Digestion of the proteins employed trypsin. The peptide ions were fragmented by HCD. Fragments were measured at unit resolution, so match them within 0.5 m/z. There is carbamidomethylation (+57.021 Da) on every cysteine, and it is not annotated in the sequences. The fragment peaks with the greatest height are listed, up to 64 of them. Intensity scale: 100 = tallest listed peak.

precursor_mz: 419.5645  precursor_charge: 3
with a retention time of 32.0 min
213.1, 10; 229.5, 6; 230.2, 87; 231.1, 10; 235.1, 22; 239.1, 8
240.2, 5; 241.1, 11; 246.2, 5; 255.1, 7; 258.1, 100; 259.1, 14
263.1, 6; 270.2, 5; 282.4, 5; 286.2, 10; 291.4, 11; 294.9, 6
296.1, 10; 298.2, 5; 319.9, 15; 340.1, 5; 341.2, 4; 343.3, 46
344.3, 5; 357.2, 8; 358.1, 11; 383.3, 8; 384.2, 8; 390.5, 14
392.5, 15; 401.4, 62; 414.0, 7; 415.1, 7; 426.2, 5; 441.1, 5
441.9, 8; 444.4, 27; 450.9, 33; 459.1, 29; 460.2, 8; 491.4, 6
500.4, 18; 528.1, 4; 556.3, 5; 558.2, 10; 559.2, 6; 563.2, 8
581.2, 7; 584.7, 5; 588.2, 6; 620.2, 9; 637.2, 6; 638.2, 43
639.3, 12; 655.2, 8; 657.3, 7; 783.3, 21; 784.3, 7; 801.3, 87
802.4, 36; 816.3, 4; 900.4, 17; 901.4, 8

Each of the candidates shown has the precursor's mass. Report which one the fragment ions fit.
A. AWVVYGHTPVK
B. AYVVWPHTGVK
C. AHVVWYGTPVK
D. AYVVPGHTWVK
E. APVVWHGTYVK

The answer is A, AWVVYGHTPVK.

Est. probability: 99%
Identified fragments: {"a(2)": 230.2, "y(2)": 246.2, "b(2)": 258.1, "y(5)^2": 291.4, "y(6)^2": 319.9, "y(3)": 343.3, "b(3)": 357.2, "y(7)^2": 401.4, "y(4)-H2O": 426.2, "y(4)": 444.4, "y(8)^2": 450.9, "y(9)^2": 500.4, "y(5)": 581.2, "y(6)": 638.2, "y(6) 13C": 639.3, "y(7)": 801.3, "y(7) 13C": 802.4, "y(8)": 900.4, "y(8) 13C": 901.4}